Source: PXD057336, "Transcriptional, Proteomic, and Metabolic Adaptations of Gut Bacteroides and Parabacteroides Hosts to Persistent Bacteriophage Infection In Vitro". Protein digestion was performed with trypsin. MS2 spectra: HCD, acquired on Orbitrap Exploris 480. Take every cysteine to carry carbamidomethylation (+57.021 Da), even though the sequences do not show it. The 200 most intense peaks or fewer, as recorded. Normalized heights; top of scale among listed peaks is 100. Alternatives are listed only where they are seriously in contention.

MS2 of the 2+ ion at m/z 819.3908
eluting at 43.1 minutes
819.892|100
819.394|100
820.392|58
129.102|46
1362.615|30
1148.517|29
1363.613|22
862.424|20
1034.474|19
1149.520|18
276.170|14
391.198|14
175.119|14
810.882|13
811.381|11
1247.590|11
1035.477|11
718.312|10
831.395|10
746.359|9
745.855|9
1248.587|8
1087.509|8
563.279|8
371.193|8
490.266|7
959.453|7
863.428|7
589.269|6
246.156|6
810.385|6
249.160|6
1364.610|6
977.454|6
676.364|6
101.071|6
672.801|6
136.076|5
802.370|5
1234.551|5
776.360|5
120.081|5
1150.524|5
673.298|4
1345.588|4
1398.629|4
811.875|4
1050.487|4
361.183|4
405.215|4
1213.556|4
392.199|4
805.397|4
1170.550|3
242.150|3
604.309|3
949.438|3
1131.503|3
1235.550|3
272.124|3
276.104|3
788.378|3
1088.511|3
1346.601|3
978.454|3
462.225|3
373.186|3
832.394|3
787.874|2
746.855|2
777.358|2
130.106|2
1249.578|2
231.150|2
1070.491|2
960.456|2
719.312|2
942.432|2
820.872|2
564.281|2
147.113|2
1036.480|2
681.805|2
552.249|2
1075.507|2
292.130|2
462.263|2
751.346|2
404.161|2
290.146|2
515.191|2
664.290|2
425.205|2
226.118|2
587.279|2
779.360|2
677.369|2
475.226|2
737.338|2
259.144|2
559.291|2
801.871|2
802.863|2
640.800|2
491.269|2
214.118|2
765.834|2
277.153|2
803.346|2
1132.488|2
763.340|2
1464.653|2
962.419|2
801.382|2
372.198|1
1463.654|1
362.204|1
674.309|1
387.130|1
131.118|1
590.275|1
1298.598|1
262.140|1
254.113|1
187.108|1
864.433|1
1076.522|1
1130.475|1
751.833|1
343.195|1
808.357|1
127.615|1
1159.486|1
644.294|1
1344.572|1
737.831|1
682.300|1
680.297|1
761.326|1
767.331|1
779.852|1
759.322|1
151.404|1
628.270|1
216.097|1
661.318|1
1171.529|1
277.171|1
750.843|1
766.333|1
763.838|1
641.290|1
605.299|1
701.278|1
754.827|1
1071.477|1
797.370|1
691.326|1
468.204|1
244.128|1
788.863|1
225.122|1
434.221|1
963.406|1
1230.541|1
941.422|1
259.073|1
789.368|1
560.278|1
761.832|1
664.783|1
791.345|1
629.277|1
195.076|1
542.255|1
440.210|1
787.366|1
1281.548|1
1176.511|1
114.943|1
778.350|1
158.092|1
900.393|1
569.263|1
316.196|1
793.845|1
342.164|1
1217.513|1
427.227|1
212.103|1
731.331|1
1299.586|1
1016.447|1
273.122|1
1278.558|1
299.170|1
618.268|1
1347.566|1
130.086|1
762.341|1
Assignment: FKDVNGDGEITTADR [confident]
Modifications: none; Mass error: -1.4 ppm; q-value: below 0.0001; Precursor neutral mass: 1636.767 Da
What each peak is: 120.081 [F immonium], 158.092 [y1-NH3], 175.119 [y1], 214.118 [internal VN], 244.128 [internal KD], 259.144 [b2-NH3], 273.122 [y2-NH3], 276.170 [b2], 277.171 [b2 iso1], 290.146 [y2], 343.195 [internal KDV], 361.183 [y3], 373.186 [b3-H2O], 391.198 [b3], 392.199 [b3 iso1], 462.225 [y4], 490.266 [b4], 491.269 [b4 iso1], 563.279 [y5], 564.281 [y5 iso1], 587.279 [b5-NH3], 604.309 [b5], 672.801 [y13-H2O++], 673.298 [y13-H2O++ iso1], 676.364 [y6], 677.369 [y6 iso1], 681.805 [y13++], 737.338 [y14-NH3++], 745.855 [y14++], 746.359 [y14++ iso1], 746.855 [y14++ iso2], 776.360 [b7], 777.358 [b7 iso1], 788.378 [y7-NH3], 810.385 [p-H2O++], 810.882 [p-NH3++], 811.381 [p-NH3++ iso1], 819.394 [p++], 819.892 [p++ iso1], 820.392 [p++ iso2], 862.424 [y8], 863.428 [y8 iso1], 864.433 [y8 iso2], 962.419 [b9], 977.454 [y9], 978.454 [y9 iso1], 1034.474 [y10], 1035.477 [y10 iso1], 1036.480 [y10 iso2], 1075.507 [b10], 1148.517 [y11], 1149.520 [y11 iso1], 1150.524 [y11 iso2], 1247.590 [y12], 1248.587 [y12 iso1], 1345.588 [y13-NH3], 1346.601 [y13-NH3 iso1], 1362.615 [y13], 1363.613 [y13 iso1], 1364.610 [y13 iso2], 1463.654 [b14], 1464.653 [b14 iso1]